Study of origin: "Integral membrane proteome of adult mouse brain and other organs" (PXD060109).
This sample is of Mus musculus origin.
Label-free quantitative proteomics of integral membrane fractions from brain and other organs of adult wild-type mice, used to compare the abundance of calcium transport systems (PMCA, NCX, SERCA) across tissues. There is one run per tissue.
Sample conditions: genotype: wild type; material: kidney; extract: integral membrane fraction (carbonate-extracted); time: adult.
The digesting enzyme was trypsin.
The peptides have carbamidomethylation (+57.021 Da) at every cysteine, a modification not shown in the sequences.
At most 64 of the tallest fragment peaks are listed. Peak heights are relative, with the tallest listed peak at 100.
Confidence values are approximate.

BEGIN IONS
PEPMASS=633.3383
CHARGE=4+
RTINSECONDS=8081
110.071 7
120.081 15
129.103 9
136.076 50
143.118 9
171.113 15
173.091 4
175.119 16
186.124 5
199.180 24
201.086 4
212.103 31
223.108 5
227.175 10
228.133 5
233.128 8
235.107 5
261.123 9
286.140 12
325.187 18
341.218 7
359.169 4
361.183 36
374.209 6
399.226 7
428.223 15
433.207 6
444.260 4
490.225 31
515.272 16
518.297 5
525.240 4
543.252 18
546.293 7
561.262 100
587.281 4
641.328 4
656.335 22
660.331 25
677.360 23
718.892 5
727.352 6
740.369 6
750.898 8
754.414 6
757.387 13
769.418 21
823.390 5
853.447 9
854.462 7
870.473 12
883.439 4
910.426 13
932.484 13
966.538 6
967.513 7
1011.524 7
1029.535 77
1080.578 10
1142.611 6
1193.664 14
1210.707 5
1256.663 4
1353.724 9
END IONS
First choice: ILNVFHELNLKDAISYVAEGER
Probability: 99%
Also possible: none found
Modifications: none
Monoisotopic mass: 2529.3227 Da
Precursor error: +0.5 ppm
From protein: Sodium/hydrogen exchanger 3 (Slc9a3, G3X939)
Residues: 526-547
Protein's organism: Mus musculus
Order not shown by the fragments: V4-E7, K11-D12, G20-E21
Interpreted peaks: [(110.07, "immonium H"), (120.08, "immonium F"), (136.08, "immonium Y"), (173.09, "int(AE-28)"), (175.12, "y1"), (199.18, "a2"), (201.09, "int(AE)"), (227.18, "b2"), (228.13, "int(LN)"), (341.22, "b3"), (361.18, "y3"), (490.23, "y4"), (543.25, "y5-18"), (561.26, "y5"), (660.33, "y6"), (718.89, "b12^2"), (754.41, "b13^2"), (823.39, "y7"), (853.45, "b7"), (854.46, "b15^2"), (910.43, "y8"), (966.54, "b8"), (1080.58, "b9"), (1193.66, "b10")]
Apparently also in the isolation window: LGLDFPNLPYLIDGSHK/3 at m/z 633.67, with b2 171.11, b4 399.23, y4 428.22, b5 546.29, y6 656.34, b7 757.39, y7 769.42, b8 870.47, y8 932.48, y9 1029.54, y10 1142.61, y11 1256.66